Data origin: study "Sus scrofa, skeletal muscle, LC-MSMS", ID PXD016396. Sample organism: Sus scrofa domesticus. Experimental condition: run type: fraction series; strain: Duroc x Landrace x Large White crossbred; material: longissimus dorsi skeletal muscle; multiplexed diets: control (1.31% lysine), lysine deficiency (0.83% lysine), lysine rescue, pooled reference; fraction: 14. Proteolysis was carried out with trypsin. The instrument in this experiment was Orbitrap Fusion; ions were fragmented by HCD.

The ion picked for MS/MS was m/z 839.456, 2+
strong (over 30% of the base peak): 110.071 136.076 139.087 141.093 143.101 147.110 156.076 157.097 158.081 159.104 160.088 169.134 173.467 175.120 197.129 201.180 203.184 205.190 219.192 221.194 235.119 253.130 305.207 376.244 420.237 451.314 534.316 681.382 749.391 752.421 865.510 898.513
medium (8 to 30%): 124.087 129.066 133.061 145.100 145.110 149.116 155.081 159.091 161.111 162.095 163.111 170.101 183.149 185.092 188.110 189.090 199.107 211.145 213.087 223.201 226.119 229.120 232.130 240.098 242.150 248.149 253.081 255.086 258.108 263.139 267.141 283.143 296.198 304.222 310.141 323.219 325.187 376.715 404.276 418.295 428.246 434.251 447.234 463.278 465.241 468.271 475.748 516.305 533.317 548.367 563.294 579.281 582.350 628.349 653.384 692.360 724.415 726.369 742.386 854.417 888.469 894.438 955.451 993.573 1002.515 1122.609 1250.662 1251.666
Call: [+304.2054]-ASAFALQEQPVVN
Probability: 0.99
PTMs: an iTRAQ 8-plex tag on the N-terminus; Theoretical neutral mass: 1676.9040 Da; Bonds covered: 11 of 12; Precursor neutral mass: 1676.897 Da
Fragment ions:
752.421 → b_5
681.382 → b_4
376.244 → b_1
534.316 → b_3
865.510 → b_6
232.130 → y_2
133.061 → y_1
1122.609 → b_8
993.573 → b_7
463.278 → b_2
428.246 → y_4
1251.666 → b_9 iso1
516.305 → b_3-H2O
1250.662 → b_9